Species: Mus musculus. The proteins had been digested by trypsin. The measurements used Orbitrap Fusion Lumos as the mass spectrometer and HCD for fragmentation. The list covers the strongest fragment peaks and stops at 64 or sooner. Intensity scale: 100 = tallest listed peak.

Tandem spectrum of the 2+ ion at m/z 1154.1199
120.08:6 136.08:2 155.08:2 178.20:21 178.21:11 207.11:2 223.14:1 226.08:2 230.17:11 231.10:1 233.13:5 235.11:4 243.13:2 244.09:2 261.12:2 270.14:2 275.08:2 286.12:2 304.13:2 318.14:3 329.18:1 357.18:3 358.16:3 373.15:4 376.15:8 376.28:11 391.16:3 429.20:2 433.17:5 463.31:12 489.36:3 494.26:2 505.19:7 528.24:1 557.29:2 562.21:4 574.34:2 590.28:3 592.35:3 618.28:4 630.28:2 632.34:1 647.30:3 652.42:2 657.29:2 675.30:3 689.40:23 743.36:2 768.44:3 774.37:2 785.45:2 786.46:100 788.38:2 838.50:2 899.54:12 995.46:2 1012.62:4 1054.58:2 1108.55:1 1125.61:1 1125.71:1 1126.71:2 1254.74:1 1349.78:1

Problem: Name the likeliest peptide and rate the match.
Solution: FSSSIVGPYDEIILPPESK[TMT6plex]
Chance of being right: 99%

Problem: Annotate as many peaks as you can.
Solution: 120.08 -> immonium F, 136.08 -> immonium Y, 155.08 -> int GP, 207.11 -> a2, 230.17 -> whole tag, 233.13 -> int PY-CO, 235.11 -> b2, 243.13 -> int EI, 261.12 -> int PY, 304.13 -> b3-H2O, 318.14 -> int GPY, 358.16 -> int DEI, 376.15 -> int PYD, 376.28 -> y1, 391.16 -> b4-H2O, 433.17 -> int GPYD, 463.31 -> y2, 505.19 -> int PYDE, 574.34 -> y3-H2O, 592.35 -> y3, 618.28 -> int PYDEI, 689.40 -> y4, 768.44 -> y5-H2O, 786.46 -> y5, 899.54 -> y6, 1012.62 -> y7, 1125.71 -> y8, 1126.71 -> y8 isotope, 1254.74 -> y9

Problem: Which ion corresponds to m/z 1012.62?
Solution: The peak at m/z 1012.62 belongs to y7, i.e. the last 7 residues (ILPPESK), charge 1+.